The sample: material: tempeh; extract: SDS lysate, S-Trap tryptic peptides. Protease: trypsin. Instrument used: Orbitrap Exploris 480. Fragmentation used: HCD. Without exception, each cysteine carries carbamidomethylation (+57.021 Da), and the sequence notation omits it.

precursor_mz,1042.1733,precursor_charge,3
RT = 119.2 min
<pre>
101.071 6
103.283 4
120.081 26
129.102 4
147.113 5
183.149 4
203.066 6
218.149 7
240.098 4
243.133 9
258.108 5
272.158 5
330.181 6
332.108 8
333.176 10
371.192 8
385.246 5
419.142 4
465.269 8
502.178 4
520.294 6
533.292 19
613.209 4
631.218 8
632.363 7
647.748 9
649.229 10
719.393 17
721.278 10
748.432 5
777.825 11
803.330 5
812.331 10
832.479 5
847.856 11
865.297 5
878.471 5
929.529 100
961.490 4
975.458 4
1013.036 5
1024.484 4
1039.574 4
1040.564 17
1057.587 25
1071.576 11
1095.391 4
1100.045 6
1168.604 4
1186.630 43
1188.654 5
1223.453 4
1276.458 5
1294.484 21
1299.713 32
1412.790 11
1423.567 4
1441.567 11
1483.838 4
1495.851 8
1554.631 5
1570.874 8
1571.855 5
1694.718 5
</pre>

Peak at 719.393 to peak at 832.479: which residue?
The interval measures 113.086 and matches leucine or isoleucine (L/I), residue mass 113.084.

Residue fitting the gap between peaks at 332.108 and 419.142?
Between the peaks lies a gap of 87.034, matching serine (S), for which the residue mass is 87.032.

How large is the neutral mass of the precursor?
3123.498 Da, which is the difference m/z − 1.00728 multiplied by 3.

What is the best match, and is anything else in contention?
SDESTESETEQAFLSAILEQPISVSIDAK
Match probability: 0.99
Alternative assignments: none in contention

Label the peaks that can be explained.
- immonium Q, 101.07
- immonium F, 120.08
- y1-18, 129.10
- y1, 147.11
- b2, 203.07
- y2, 218.15
- EQ-18 internal, 240.10
- LE internal, 243.13
- EQ internal, 258.11
- LSA internal, 272.16
- b3, 332.11
- y3, 333.18
- LEQ internal, 371.19
- LSAI internal, 385.25
- b4, 419.14
- y9^2, 465.27
- b5-18, 502.18
- y10-18^2, 520.29
- y5, 533.29
- b6-18, 631.22
- y6, 632.36
- b6, 649.23
- y7, 719.39
- y8, 832.48
- b8, 865.30
- y9, 929.53
- y10-18, 1039.57
- y10-17, 1040.56
- y10, 1057.59
- y20-17^2, 1071.58
- b10, 1095.39
- y11, 1186.63
- b11, 1223.45
- b12, 1294.48
- y12, 1299.71
- y13, 1412.79
- b13, 1441.57
- y14, 1483.84
- b14, 1554.63
- y15, 1570.87

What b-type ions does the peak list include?
b2, b3, b4, b6, b8, b10, b11, b12, b13 and b14.

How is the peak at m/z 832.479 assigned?
Identity of m/z 832.479: y8 - the last 8 residues (ISVSIDAK), charge 1+.

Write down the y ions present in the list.
y1, y2, y3, y5, y6, y7, y8, y9, y10, y11, y12, y13, y14 and y15.

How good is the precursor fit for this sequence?
From the calculated m/z, 1042.1734, an error of -0.1 ppm follows.